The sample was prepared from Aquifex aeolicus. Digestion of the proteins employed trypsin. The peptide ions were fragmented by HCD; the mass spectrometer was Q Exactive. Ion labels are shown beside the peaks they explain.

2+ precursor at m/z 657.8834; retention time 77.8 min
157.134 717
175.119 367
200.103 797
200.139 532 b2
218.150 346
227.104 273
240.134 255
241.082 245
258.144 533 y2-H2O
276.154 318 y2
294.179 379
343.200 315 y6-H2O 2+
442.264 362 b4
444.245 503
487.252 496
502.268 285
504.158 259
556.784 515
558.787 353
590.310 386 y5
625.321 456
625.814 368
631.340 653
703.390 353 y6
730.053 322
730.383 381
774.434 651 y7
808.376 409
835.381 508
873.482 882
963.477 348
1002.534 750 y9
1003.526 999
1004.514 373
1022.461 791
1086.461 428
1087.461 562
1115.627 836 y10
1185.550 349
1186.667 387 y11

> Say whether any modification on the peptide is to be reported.
None.

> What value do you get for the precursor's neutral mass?
The value is 1313.752 Da, the product of (m/z − 1.00728) and 2.

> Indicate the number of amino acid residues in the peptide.
12 residues long.

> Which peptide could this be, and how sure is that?
KALEVALSNIEK 99%